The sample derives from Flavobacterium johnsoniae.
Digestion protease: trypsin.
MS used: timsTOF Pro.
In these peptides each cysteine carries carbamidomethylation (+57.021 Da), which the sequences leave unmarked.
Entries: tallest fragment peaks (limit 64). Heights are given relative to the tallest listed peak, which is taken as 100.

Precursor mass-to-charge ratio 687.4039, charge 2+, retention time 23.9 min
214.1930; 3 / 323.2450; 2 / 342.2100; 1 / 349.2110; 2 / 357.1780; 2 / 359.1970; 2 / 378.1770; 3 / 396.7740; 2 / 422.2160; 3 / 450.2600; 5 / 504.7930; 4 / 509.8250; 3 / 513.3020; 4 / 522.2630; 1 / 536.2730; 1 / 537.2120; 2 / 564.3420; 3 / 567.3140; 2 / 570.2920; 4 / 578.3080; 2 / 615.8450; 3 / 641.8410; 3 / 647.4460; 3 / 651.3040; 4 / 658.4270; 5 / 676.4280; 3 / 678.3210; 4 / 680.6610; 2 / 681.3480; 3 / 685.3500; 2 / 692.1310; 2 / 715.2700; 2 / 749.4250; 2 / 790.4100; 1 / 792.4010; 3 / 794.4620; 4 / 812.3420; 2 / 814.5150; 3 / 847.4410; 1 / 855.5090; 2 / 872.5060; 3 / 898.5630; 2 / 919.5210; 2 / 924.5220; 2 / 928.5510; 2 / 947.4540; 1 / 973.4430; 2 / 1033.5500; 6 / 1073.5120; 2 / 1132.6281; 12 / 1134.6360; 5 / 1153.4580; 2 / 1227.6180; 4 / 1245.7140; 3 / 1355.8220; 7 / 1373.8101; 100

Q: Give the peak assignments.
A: 349.2110: y3 | 450.2600: y4 | 676.4280: y6 | 919.5210: y8 | 1033.5500: y9 | 1132.6281: y10 | 1245.7140: y11 | 513.3020: b9(2+) | 323.2450: b3-H2O | 567.3140: b5-NH3 | 504.7930: b9-NH3(2+) | 214.1930: a2 | 1373.8101: p

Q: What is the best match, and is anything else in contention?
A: KIVNENLITTTK
Confidence in the match: 0.99

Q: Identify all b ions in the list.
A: b9.

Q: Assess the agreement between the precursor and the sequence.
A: m/z calculated: 687.4036. Resulting error: +0.5 ppm.